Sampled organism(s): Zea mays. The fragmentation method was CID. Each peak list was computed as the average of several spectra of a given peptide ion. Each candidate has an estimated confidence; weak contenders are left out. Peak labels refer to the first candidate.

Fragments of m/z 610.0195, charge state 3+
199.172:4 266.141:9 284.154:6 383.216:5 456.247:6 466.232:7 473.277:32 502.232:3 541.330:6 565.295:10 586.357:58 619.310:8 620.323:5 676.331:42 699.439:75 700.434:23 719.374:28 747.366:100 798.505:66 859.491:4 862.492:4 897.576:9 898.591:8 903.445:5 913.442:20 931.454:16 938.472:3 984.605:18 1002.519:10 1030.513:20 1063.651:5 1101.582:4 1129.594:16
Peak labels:
473.277 y4
586.357 y5
699.439 y6
798.505 y7
897.576 y8
984.605 y9
541.330 y10^2
619.310 b5
676.331 b6
747.366 b7
931.454 b9
466.232 b9^2
1030.513 b10
1129.594 b11
565.295 b11^2
456.247 y4-NH3
1063.651 y10-H2O
502.232 b4-H2O
913.442 b9-H2O
719.374 a7
903.445 a9
1002.519 a10
1101.582 a11
266.141 PSV-H2O internal
284.154 PSV internal
383.216 PSVV internal
620.323 b5 isotope
700.434 y6 isotope
898.591 y8 isotope
Proposed peptide: RYEAVGAPSVVIIQAVR
P(correct): 99%
Formula: C82H138N24O23
Monoisotopic mass: 1827.0367 Da
Explained intensity: 98%
Order taken from the database: R1-V5, Q14-R17